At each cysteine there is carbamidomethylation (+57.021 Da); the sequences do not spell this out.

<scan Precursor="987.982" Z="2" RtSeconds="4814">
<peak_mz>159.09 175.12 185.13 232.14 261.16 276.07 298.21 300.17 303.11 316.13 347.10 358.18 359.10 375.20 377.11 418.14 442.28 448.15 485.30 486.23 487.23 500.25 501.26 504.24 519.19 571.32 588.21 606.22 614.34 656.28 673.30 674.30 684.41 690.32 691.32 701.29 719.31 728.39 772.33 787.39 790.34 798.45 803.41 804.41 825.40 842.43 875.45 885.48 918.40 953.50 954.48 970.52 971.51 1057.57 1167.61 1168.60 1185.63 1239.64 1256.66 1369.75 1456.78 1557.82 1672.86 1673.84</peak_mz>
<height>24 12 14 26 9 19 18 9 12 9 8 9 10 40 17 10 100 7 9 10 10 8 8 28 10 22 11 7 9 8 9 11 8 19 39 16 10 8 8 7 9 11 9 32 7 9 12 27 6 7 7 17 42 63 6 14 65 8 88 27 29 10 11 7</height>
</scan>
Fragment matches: y1 at 175.12 | int(LA) at 185.13 | y2 at 232.14 | int(CD) at 276.07 | b3 at 303.11 | int(ACD) at 347.10 | int(CDT-H2O) at 359.10 | int(CDT) at 377.11 | b4 at 418.14 | y4 at 442.28 | int(ACDT) at 448.15 | b5 at 519.19 | y5 at 571.32 | b6-H2O at 588.21 | b6 at 606.22 | y6 at 684.41 | b7-H2O at 701.29 | b7 at 719.31 | b8-H2O at 772.33 | b8 at 790.34 | y7 at 798.45 | y8 at 885.48 | b9 at 918.40 | y10 at 1057.57 | y11-H2O at 1167.61 | y11-NH3 at 1168.60 | y11 at 1185.63 | y12-NH3 at 1239.64 | y12 at 1256.66 | y13 at 1369.75 | y14 at 1456.78 | y15 at 1557.82 | y16 at 1672.86
Best match: AACDTSLAQATSNLEPIGR
Match confidence: very high, 99%
Could also be: nothing close
Mods: only the fixed ones | Calculated monoisotopic mass: 1973.9477 Da | Backbone bonds with an ion: 14 of 18 | Protein match: Heterotrimeric guanine nucleotide-binding protein beta subunit (733012, Q1HPN1) | Residues: 24-42 | Organism: Bombyx mori | Order not fixed by the main ion series: A1-C3, A10-T11, P16-I17

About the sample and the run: Material from Bombyx mori was analysed. The proteins were cleaved with trypsin. Precursors were fragmented using HCD; instrument: Orbitrap Exploris 480.